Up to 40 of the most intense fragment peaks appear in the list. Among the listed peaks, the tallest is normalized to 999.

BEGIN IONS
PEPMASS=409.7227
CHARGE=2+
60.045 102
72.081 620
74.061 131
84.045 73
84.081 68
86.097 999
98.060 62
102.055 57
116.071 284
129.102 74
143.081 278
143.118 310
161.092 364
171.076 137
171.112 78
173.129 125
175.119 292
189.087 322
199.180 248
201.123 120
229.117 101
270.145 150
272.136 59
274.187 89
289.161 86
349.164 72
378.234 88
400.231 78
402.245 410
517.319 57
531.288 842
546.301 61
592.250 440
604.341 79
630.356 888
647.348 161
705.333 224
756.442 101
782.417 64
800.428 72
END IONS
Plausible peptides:
1. STVEINR, probability 99%
Chemical formula: C33H59N11O13 | Precursor error: +1.8 ppm | Share of listed intensity explained: 66% | Cleavages seen: 5 of 6 | Order not shown by the fragments: S1-T2
Peak identities:
a1 60.05
V immonium 72.08
T immonium 74.06
E-H2O immonium 84.05
L/I immonium 86.10
E immonium 102.06
a2 161.09
b2-H2O 171.08
TV-CO internal 173.13
y1 175.12
b2 189.09
TV internal 201.12
VE internal 229.12
b3-H2O 270.15
y2-NH3 272.14
y2 289.16
y3 402.25
y4 531.29
y5 630.36

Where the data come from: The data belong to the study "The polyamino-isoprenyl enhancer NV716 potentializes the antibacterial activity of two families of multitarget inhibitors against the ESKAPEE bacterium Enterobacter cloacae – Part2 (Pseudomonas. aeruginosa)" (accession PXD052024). Species of origin: Pseudomonas aeruginosa BWHPSA046. Recorded for this sample: strain: PAO1; material: total cell lysate; extract: streptavidin enrichment of desthiobiotin-clicked proteins. Protease used: trypsin. Acquired on Q Exactive Plus. Charge deconvolution was applied to those fragments whose charge was readable.